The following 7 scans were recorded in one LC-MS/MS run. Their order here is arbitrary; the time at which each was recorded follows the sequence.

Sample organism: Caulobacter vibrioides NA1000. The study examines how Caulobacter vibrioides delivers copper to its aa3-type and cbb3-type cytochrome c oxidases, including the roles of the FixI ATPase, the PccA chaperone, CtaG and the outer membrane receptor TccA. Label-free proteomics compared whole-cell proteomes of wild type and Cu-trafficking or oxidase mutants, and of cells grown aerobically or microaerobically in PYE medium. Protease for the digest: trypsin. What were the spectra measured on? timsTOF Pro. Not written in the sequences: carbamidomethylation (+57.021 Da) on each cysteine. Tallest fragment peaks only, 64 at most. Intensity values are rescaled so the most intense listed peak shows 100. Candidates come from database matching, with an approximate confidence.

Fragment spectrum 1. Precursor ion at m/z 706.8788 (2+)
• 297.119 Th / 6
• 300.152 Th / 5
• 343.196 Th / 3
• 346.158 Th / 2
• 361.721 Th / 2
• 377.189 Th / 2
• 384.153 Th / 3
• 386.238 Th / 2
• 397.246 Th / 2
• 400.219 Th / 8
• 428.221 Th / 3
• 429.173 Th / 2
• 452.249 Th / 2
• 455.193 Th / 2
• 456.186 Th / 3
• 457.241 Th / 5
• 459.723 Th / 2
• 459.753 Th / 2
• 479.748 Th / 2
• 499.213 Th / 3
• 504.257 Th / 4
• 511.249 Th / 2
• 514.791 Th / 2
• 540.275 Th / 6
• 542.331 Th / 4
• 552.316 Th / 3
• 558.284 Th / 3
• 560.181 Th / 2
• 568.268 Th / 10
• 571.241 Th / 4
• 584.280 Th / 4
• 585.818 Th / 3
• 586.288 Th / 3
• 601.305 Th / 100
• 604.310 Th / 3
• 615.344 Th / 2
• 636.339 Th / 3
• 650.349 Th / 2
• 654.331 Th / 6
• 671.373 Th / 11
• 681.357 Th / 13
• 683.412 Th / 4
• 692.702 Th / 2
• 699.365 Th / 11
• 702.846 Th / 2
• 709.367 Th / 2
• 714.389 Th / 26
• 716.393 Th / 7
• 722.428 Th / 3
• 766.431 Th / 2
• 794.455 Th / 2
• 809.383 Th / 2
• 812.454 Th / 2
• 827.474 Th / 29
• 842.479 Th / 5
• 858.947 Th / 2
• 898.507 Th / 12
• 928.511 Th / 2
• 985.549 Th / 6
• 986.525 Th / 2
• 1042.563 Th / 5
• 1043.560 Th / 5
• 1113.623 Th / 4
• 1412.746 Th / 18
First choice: LEGAGSALLPGQSGR
Posterior probability: 99%
Peak identities: y5+ at 504.257, y6+ at 601.305, y7+ at 714.389, y8+ at 827.474, y9+ at 898.507, y10+ at 985.549, y11+ at 1042.563, y12+ at 1113.623, y13++ at 585.818, y14++ at 650.349, b3+ at 300.152, b5+ at 428.221, b7+ at 586.288, b8+ at 699.365, b9+ at 812.454, y6-NH3+ at 584.280, b7-H2O+ at 568.268, b8-H2O+ at 681.357, b9-H2O+ at 794.455, a5+ at 400.219, a8+ at 671.373, prec+ at 1412.746, y11+ isotope at 1043.560
Elution time: 30.8 minutes

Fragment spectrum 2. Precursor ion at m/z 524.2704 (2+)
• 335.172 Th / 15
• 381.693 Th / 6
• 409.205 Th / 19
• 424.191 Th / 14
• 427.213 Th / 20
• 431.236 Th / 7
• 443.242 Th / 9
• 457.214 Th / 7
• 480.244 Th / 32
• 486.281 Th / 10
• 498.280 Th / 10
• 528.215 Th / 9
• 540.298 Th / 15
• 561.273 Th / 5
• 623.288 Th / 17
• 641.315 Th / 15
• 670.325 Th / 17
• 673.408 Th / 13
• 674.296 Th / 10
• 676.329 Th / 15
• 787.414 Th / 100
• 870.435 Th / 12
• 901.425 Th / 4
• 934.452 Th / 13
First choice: LM(+15.99)LGHAFDK
Posterior probability: 99%
Peak identities: y3+ at 409.205, y4+ at 480.244, y7+ at 787.414, y8+ at 934.452, b4+ at 431.236, b8+ at 901.425
Elution time: 26.5 minutes

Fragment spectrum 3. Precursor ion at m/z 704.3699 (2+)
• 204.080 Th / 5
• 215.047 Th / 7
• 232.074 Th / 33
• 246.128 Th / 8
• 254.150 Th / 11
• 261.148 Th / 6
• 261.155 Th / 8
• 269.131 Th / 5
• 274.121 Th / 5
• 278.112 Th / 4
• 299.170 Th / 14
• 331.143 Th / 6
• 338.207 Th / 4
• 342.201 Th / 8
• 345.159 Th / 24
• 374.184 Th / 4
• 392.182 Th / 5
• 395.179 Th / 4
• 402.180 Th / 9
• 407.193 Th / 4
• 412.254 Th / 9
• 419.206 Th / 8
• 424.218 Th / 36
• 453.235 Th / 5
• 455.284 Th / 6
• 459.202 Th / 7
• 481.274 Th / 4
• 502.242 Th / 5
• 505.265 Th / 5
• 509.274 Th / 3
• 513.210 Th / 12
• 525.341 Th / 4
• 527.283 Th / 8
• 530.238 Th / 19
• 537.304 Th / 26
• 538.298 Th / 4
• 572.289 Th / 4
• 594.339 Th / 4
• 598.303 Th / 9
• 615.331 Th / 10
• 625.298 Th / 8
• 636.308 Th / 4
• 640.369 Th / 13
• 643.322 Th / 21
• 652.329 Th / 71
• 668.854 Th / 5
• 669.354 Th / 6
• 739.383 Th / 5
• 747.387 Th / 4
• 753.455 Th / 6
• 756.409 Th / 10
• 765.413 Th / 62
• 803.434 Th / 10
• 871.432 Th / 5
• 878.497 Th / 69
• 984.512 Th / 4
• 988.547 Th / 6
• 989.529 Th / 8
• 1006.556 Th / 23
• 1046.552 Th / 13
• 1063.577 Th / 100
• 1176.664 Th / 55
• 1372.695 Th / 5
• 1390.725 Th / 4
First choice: ACLGQLIDLYNK
Posterior probability: 99%
Peak identities: y2+ at 261.155, y3+ at 424.218, y4+ at 537.304, y5+ at 652.329, y6+ at 765.413, y7+ at 878.497, y8+ at 1006.556, y9+ at 1063.577, y10+ at 1176.664, y11++ at 668.854, b2+ at 232.074, b3+ at 345.159, b4+ at 402.180, b5+ at 530.238, b6+ at 643.322, b7+ at 756.409, b8+ at 871.432, b9+ at 984.512, y3-NH3+ at 407.193, y8-H2O+ at 988.547, y8-NH3+ at 989.529, y9-NH3+ at 1046.552, b5-NH3+ at 513.210, b7-NH3+ at 739.383, a2+ at 204.080, a4+ at 374.184, a5+ at 502.242, a6+ at 615.331, CL-CO internal at 246.128, CL internal at 274.121, YN internal at 278.112, LGQ internal at 299.170, CLG internal at 331.143, LID internal at 342.201, DLY internal at 392.182, LGQL internal at 412.254, LIDL internal at 455.284, CLGQ internal at 459.202, IDLY internal at 505.265, y11++ isotope at 669.354
Elution time: 40.6 minutes

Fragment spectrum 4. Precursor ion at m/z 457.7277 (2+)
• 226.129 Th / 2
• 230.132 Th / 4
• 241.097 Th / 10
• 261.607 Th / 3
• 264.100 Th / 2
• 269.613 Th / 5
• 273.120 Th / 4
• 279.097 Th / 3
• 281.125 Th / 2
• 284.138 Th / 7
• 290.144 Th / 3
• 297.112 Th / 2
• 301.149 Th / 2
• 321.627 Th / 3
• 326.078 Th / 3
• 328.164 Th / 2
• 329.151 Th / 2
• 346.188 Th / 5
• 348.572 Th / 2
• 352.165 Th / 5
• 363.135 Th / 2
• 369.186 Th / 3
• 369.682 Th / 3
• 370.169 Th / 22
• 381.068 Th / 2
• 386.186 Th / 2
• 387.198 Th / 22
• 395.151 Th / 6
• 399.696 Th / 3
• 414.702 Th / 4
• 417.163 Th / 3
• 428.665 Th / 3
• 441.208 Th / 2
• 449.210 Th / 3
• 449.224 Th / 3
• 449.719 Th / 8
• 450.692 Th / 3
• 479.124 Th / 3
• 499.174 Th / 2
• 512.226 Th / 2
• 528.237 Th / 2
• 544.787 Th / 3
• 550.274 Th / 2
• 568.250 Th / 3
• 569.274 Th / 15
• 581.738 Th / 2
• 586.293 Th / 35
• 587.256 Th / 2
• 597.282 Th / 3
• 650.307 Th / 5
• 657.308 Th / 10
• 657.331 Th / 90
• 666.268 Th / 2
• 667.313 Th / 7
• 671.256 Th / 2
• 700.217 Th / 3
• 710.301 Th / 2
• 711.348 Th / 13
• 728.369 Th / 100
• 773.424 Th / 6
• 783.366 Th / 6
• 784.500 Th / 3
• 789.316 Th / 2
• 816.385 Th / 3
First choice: WAAQAPDR
Posterior probability: 99%
Peak identities: y2+ at 290.144, y3+ at 387.198, y5+ at 586.293, y6+ at 657.331, y7+ at 728.369, y2-NH3+ at 273.120, y3-H2O+ at 369.186, y3-NH3+ at 370.169, y4-NH3+ at 441.208, y7-NH3+ at 711.348, prec-NH3++ at 449.210
Elution time: 19.4 minutes

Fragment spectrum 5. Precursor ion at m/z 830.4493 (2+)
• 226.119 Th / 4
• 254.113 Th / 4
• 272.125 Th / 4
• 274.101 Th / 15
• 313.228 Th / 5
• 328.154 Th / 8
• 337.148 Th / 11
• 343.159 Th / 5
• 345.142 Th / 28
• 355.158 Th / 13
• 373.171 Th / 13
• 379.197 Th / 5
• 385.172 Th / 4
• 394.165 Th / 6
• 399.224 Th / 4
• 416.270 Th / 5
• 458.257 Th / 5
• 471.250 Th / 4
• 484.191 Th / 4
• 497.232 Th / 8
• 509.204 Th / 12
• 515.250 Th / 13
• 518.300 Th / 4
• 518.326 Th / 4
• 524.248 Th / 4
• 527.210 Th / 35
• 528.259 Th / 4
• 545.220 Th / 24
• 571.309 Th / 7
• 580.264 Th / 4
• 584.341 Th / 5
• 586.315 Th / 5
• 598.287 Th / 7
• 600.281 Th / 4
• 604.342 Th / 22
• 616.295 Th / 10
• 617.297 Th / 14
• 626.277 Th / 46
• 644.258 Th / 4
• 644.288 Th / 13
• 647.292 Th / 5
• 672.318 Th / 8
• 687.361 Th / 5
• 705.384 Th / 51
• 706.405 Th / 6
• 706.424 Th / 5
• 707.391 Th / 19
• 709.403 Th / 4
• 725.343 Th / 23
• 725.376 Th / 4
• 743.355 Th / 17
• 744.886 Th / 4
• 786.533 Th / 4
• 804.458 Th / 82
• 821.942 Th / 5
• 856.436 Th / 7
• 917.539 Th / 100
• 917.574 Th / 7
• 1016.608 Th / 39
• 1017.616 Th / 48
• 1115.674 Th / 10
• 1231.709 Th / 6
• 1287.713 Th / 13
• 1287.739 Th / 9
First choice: EAATGDVVLVTSTGIAR
Posterior probability: 99%
Peak identities: y6+ at 604.342, y7+ at 705.384, y8+ at 804.458, y9+ at 917.539, y10+ at 1016.608, y11+ at 1115.674, y13+ at 1287.739, b3+ at 272.125, b4+ at 373.171, b6+ at 545.220, b7+ at 644.288, b8+ at 743.355, b9+ at 856.436, b3-H2O+ at 254.113, b4-H2O+ at 355.158, b6-H2O+ at 527.210, b7-H2O+ at 626.277, b8-H2O+ at 725.343, a7+ at 616.295, prec-NH3++ at 821.942, TGD internal at 274.101, ATGD internal at 345.142, y10+ isotope at 1017.616
Elution time: 36.5 minutes

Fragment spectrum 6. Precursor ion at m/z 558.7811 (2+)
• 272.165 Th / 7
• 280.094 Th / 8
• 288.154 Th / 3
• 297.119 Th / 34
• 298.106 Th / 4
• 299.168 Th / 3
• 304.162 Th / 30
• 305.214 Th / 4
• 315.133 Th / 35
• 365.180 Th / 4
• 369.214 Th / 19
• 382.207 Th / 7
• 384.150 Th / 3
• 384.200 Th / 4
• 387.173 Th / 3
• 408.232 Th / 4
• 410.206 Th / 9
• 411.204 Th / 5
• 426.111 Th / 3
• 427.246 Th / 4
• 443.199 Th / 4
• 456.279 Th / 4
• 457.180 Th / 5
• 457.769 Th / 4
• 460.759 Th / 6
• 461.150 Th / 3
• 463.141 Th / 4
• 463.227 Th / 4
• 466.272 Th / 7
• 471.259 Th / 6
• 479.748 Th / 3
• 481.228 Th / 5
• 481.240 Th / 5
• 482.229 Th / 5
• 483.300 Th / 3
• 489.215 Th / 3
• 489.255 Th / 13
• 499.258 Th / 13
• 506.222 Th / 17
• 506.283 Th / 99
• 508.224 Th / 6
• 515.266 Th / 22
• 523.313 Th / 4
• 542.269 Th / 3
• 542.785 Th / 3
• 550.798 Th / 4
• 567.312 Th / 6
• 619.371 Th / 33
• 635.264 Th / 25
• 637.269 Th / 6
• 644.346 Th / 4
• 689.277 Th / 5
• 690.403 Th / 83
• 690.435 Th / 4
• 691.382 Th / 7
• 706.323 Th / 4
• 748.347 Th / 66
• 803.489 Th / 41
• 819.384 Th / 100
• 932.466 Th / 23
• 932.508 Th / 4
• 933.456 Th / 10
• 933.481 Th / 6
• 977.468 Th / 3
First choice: SPLAIESDER
Posterior probability: 99%
Peak identities: y2+ at 304.162, y4+ at 506.222, y5+ at 635.264, y6+ at 748.347, y7+ at 819.384, y8+ at 932.466, y9++ at 515.266, b4+ at 369.214, ESDE internal at 461.150
Probably co-isolated: EGQIAIPHPR (2+, m/z 559.31): b3+ at 315.133, y4+ at 506.283, y5+ at 619.371, y6+ at 690.403, y7+ at 803.489
Elution time: 25.2 minutes

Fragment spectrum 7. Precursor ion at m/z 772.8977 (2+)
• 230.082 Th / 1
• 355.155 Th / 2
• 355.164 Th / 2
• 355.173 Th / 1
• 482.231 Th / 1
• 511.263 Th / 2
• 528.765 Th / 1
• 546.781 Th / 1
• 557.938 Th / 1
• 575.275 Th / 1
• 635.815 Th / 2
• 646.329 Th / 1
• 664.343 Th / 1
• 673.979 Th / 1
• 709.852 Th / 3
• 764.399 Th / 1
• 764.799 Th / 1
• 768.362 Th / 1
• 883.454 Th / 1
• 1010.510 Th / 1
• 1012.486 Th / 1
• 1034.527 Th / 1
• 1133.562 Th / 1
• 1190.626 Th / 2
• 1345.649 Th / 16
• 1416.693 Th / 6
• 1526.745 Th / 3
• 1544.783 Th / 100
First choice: KAPTHEIQEGVAAGH
Posterior probability: 99%
Peak identities: y4+ at 355.173, y6+ at 511.263, y8+ at 768.362, y13+ at 1345.649, y14+ at 1416.693, b6+ at 664.343, b9+ at 1034.527, b11+ at 1190.626, b6-H2O+ at 646.329, prec+ at 1544.783
Elution time: 16.7 minutes